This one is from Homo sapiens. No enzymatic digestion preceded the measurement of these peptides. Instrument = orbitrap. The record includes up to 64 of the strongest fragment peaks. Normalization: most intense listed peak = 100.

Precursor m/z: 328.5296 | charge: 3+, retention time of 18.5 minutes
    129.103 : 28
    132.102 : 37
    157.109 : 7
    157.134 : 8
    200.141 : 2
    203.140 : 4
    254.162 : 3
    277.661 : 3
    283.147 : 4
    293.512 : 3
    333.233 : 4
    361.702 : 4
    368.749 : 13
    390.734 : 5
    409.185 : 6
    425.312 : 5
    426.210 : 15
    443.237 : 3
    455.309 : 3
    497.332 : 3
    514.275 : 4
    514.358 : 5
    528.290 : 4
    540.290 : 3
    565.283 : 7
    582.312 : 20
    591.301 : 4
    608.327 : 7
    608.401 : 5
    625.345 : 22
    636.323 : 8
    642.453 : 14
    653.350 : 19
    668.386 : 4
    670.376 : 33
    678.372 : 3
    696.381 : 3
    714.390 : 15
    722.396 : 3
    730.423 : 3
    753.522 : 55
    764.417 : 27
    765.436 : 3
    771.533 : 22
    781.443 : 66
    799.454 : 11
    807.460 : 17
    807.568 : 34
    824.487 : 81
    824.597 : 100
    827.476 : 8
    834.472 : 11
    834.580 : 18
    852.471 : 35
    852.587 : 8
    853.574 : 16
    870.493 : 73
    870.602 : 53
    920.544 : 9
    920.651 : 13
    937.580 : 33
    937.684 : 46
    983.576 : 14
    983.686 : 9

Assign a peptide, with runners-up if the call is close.
RPGDRAKAL [99%]

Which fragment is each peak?
132.10 [y1], 203.14 [y2], 254.16 [b2], 283.15 [b5-17(2+)], 409.19 [b4-17], 426.21 [b4], 565.28 [b5-17], 582.31 [b5], 625.35 [internal PGDRAK], 636.32 [b6-17], 653.35 [b6], 730.42 [y7], 764.42 [b7-17], 781.44 [b7], 827.48 [y8], 834.47 [b8-18], 983.58 [parent]

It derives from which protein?
Mitogen-activated protein kinase kinase kinase 6 (MAP3K6, O95382), residues 327 to 335.